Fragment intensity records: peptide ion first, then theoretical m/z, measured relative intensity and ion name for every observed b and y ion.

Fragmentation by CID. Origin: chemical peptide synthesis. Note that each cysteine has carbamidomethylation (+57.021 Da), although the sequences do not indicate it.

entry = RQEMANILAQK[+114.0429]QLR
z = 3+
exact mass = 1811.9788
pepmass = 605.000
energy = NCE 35
m/z|height (%)|Annotation
175.119|5|y1
285.167|3|b2
288.203|13|y2
308.647|1|b5^2
329.703|5|y4^2
365.669|7|b6^2
393.733|8|y5^2
414.210|6|b3
416.262|34|y3
422.211|57|b7^2
429.251|37|y6^2
478.753|23|b8^2
485.793|34|y7^2
514.271|17|b9^2
542.335|10|y8^2
545.250|10|b4
578.301|8|b10^2
599.357|1|y9^2
616.287|9|b5
634.875|2|y10^2
658.399|44|y4
699.370|14|b11^2
700.396|4|y11^2
730.330|67|b6
763.399|13|b12^2
764.917|3|y12^2
786.458|61|y5
819.941|37|b13^2
843.414|83|b7
857.495|100|y6
956.498|37|b8
970.579|23|y7
1027.535|16|b9
1083.663|1|y8
1155.594|7|b10
END

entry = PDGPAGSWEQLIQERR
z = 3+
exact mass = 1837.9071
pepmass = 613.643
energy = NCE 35
m/z|height (%)|Annotation
213.087|4|b2
270.108|2|b3
331.220|1|y2
438.198|2|b5
471.778|7|y7^2
536.299|2|y8^2
582.252|4|b7
629.339|13|y9^2
672.855|11|y10^2
701.405|40|y5
736.884|10|y12^2
785.410|27|y13^2
814.489|100|y6
871.434|22|y15^2
942.548|3|y7
END

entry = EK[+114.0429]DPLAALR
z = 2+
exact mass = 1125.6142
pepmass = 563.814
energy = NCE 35
m/z|height (%)|Annotation
175.119|8|y1
288.203|30|y2
359.240|54|y3
372.188|9|b2
430.277|43|y4
487.215|15|b3
499.293|7|y8^2
543.361|6|y5
640.414|100|y6
697.352|5|b5
755.441|56|y7
768.389|3|b6
839.426|3|b7
952.510|3|b8
END

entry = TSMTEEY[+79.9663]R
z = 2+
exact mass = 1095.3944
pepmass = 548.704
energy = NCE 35
m/z|height (%)|Annotation
175.119|11|y1
189.087|9|b2
320.127|5|b3
389.144|3|y5^2
418.149|25|y2
421.175|18|b4
454.665|93|y6^2
498.181|10|y7^2
676.234|25|y4
679.260|5|b6
777.281|100|y5
908.322|39|y6
922.290|3|b7
995.354|2|y7
END